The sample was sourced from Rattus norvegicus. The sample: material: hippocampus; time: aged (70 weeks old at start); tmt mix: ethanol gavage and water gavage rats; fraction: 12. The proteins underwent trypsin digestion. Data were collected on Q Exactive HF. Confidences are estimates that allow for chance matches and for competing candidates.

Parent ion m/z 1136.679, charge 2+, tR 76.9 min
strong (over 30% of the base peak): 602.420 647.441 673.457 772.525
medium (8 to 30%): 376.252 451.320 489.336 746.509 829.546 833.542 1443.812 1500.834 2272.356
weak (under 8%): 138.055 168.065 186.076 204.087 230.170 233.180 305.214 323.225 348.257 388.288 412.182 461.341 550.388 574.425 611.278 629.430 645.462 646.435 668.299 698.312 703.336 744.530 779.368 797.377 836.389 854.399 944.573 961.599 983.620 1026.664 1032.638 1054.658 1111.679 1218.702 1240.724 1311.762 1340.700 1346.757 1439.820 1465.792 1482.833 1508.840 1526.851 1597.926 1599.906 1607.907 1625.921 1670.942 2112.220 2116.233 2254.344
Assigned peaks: 647.441: y3 | 673.457: b4 | 772.525: b5 | 602.420: b3 | 829.546: b6 | 489.336: b2 | 451.320: y1 | 2272.356: prec | 1500.834: y13 | 376.252: b1 | 1443.812: y12 | 746.509: y4 | 833.542: y5 | 1054.658: b9 | 1625.921: b15 | 1607.907: b15-H2O | 1526.851: b14 | 1240.724: b11 | 1032.638: y7 | 305.214: intact tag | 1218.702: y9 | 1439.820: b13 | 1311.762: b12 | 961.599: y6 | 1599.906: y14 | 744.530: a5 | 348.257: a1 | 1670.942: y15 | 983.620: b8 | 574.425: a3 | 1508.840: b14-H2O | 461.341: a2 | 1111.679: b10 | 1482.833: y13-H2O | 1346.757: y11 | 1597.926: a15 | 412.182: internal PGAGE | 629.430: y3-H2O | 944.573: y6-NH3 | 550.388: y2 | 645.462: a4 | 1026.664: a9
ID: (tmtpro)-ALLAVGPGAGEAQSVPVK(tmtpro) [99%]
Intensity explained: 88% | Bonds covered: 17 of 17 | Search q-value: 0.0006 | Order not shown by the fragments: none